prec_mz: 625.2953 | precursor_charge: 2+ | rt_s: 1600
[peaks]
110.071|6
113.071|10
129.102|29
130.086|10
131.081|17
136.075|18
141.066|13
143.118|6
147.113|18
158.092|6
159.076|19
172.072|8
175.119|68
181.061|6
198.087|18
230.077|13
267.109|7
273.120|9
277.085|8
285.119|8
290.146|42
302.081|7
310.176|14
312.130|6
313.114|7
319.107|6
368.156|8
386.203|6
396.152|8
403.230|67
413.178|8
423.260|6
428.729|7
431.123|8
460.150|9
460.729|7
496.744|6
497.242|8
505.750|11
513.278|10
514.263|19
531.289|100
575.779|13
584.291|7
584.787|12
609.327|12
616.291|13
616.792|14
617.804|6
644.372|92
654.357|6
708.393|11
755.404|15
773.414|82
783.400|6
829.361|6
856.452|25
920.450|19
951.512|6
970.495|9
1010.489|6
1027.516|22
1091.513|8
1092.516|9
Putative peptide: GTGNM(+15.99)ELQLDR, 99%
Molecular formula: C49H84N16O20S
Precursor mass error: -0.6 ppm
Cleavages seen: 8 of 10
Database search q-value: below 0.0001
Protein match: Transcription termination factor Rho (rho, A0A2D3LNI0)
Protein positions: 598-608
Assignments: a2 at 131.081, b2-H2O at 141.066, y1-NH3 at 158.092, b2 at 159.076, int. GN at 172.072, y1 at 175.119, b3-H2O at 198.087, y2-NH3 at 273.120, int. M(+15.99)E at 277.085, y2 at 290.146, b4-H2O at 312.130, b4-NH3 at 313.114, int. GNM(+15.99) at 319.107, y3-NH3 at 386.203, y3 at 403.230, b5-CH4SO at 413.178, y7-CH4SO(2+) at 428.729, b5-NH3 at 460.150, y7(2+) at 460.729, y4-H2O at 513.278, y4-NH3 at 514.263, y4 at 531.289, p-H2O(2+) at 616.291, p-H2O(2+)+i at 616.792, y5 at 644.372, y6-H2O at 755.404, y6 at 773.414, y7-CH4SO at 856.452, y7 at 920.450, y8-CH4SO at 970.495, y9-CH4SO at 1027.516, y9 at 1091.513, y9+i at 1092.516

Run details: The analysed material came from Prevotella intermedia ATCC 25611 = DSM 20706. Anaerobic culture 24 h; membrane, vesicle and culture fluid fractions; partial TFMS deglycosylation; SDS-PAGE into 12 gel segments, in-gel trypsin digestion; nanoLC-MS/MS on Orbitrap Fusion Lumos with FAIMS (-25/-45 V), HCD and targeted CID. Protein cleavage by trypsin. Note that the instrument was Orbitrap Fusion Lumos.